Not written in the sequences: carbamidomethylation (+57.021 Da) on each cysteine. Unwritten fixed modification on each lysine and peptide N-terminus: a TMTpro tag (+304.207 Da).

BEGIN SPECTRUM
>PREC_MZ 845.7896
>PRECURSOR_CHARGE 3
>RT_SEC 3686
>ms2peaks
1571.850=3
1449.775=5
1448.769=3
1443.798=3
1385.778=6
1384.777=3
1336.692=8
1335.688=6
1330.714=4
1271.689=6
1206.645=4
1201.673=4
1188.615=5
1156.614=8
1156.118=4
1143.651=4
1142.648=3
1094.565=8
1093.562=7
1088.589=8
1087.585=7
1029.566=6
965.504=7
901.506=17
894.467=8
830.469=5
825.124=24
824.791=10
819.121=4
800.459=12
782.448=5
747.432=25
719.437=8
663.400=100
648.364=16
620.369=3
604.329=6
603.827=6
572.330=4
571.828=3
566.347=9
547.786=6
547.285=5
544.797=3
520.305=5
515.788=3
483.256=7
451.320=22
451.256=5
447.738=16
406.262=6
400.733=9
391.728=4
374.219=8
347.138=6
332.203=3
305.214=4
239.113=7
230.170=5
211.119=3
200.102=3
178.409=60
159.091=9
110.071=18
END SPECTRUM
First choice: TNQVM[Oxidation]AQIELWTHPDK, probability 99%
Modified residues: oxidation on M5; Elemental formula: C100[13C]14H181N25[15N]4O33S; Mass error: +0.8 ppm; Explained intensity: 65%; Protein match: Adenosylhomocysteinase (AHCY, P23526); Location: 363-378; Taxon: Homo sapiens; Precursor neutral mass: 2534.347 Da; Termini: one end was not made by the enzyme
Fragment annotation: {"y1": 451.320, "y2": 566.347, "y3": 663.400, "y3^2": 332.203, "y4": 800.459, "y4^2": 400.733, "y5": 901.506, "y5^2": 451.256, "y6": 1087.585, "b1": 406.262, "b2": 520.305, "b3": 648.364, "b4": 747.432, "b5": 894.467, "b6": 965.504, "b7": 1093.562, "b8": 1206.645, "b9": 1335.688, "b10": 1448.769, "y4-18": 782.448, "y4-18^2": 391.728, "b5-64": 830.469, "b7-64": 1029.566, "b8-64": 1142.648, "b9-64": 1271.689, "b10-64": 1384.777, "a3": 620.369, "a4": 719.437, "int(AQ)": 200.102, "int(TH-28)": 211.119, "int(TH)": 239.113, "int(M[Oxidation]AQ)": 347.138, "imm. H": 110.071, "imm. W": 159.091, "whole tag": 305.214, "y6 13C": 1088.589, "b7 13C": 1094.565, "b8-64 13C": 1143.651, "b9 13C": 1336.692}

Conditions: The sample derives from Homo sapiens. Proteins were proteolysed with trypsin. Measured on Orbitrap Fusion Lumos (HCD).